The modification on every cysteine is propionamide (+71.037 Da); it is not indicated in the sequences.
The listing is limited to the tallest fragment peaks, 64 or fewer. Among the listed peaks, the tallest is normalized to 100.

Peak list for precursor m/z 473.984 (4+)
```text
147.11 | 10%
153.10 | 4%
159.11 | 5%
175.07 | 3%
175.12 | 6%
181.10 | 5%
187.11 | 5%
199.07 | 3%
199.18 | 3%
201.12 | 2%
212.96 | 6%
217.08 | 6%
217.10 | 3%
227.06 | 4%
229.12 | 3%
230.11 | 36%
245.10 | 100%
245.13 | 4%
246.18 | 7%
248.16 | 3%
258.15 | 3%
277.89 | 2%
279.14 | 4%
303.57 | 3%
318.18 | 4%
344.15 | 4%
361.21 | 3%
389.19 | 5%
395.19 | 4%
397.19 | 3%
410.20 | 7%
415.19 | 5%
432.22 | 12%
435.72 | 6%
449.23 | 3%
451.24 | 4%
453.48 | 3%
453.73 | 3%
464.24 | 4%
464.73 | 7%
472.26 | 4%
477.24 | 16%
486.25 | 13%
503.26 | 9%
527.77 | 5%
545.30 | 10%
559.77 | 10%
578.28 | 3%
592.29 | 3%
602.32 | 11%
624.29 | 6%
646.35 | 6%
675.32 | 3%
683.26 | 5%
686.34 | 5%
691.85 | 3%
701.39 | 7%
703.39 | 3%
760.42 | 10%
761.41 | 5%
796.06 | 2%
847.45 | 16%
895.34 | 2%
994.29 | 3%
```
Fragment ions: 147.11 [y1 +K], 318.18 [y3 +NG], 432.22 [y4 +N], 545.30 [y5 +I], 646.35 [y6 +T], 279.14 [b4(2+)], 435.72 [b7(2+) +EIA], 486.25 [b8(2+) +T], 559.77 [b9(2+) +M(+15.99)], 624.29 [b10(2+) +E], 187.11 [y2-NH3], 415.19 [y4-NH3], 477.24 [b8-H2O(2+)]
Best hit: ERRDEIATM(+15.99)ETINNGK - very high
Modifications: oxidation on M9
Calculated monoisotopic mass: 1891.9058 Da
Bonds covered: 9 of 15
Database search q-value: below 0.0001
From protein: 4-trimethylaminobutyraldehyde dehydrogenase (ALDH9A1, Q2KJH9)
Location: 86-101
Taxon: Bos taurus
Observed mass: 1891.907 Da

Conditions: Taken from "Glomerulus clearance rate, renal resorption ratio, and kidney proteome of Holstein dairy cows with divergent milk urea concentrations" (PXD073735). Sample from Bos taurus. Recorded for this sample: strain: German Holstein; material: kidney cortex and medulla; medium: total mixed ration, 15% crude protein. For digestion, trypsin was used. Measured on Q Exactive HF.